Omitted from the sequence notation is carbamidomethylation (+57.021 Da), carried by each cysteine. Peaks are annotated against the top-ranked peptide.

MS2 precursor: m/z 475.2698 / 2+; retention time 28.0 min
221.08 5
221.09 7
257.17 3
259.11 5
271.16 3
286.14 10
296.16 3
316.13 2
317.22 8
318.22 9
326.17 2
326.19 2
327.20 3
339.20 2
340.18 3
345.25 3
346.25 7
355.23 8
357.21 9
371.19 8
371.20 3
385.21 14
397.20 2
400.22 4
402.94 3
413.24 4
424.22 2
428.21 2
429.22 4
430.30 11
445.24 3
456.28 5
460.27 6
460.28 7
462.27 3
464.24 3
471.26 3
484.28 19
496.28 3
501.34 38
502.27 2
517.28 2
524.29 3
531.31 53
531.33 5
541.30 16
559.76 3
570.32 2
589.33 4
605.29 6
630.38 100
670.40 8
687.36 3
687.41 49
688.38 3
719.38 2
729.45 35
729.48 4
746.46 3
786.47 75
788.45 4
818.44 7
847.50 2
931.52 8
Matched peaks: 345.25 y3+ +VVK, 460.28 y4+ +D, 531.31 y5+ +A, 630.38 y6+ +V, 729.45 y7+ +V, 786.47 y8+ +G, 221.09 b2+ +YG, 605.29 b6+, 286.14 internal-VAD, 327.20 internal-GVVA, 385.21 internal-VVAD
Sequences that fit:
- YGVVADVVK (prob. 0.99)
Mods: none
Calculated monoisotopic mass: 948.5280 Da
Explained intensity: 49%
Bond coverage: 6 of 8
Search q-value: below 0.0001
Organism: Caulobacter vibrioides
Observed mass: 948.525 Da
Order not shown by the fragments: V7-K9
Probably co-isolated: EMGEALGLK/2 at m/z 474.25, with 317.22 y3+, 430.30 y4+, 501.34 y5+, 687.41 y7+

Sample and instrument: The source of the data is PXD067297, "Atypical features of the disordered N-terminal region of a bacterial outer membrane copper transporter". Source species: Caulobacter vibrioides NA1000. Experimental condition: strain: NA1000; medium: PYE. The protein sample was treated with trypsin for digestion. The measurements were made on timsTOF Pro.